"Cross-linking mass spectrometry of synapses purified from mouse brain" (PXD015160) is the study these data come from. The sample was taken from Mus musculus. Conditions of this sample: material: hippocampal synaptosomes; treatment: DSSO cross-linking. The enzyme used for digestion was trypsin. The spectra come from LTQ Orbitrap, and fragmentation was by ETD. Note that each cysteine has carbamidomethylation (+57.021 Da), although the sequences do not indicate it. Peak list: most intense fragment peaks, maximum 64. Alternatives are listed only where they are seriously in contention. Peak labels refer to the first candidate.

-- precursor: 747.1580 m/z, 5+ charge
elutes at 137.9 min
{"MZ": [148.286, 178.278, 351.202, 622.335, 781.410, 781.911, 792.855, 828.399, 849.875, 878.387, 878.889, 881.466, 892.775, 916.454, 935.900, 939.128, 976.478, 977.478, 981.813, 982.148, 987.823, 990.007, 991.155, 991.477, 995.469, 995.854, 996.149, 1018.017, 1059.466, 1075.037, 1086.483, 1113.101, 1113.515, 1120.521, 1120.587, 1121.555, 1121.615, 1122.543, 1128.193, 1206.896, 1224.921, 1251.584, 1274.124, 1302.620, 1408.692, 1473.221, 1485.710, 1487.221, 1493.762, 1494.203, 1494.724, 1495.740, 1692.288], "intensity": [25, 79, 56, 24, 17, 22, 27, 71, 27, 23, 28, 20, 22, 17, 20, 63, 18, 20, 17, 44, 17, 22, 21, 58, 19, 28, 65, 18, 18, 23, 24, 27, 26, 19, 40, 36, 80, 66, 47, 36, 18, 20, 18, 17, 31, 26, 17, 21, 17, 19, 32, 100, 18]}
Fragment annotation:
881.466  z8
781.410  z14(2+)
1018.017  z19(2+)
1075.037  z20(2+)
1128.193  z30(3+)
351.202  c3
828.399  c7
1059.466  c9
792.855  c13(2+)
849.875  c14(2+)
878.387  c15(2+)
935.900  c16(2+)
1086.483  c19(2+)
781.911  z14(2+) 13C
878.889  c15(2+) 13C
Plausible peptides: {"VFSHPQDCAQHLM(ox)NGDTLSGVYTIFLNGELSHK": "90%"}
PTMs: oxidation on M13; Error: +0.7 ppm; Matched intensity: 26%; Backbone bonds with an ion: 9 of 32; Observed mass: 3730.754 Da; Residues whose order the peaks leave open: V1-S3, H4-D7, C8-A9, Q10-M13, T17-S19, G20-F25, L26-K33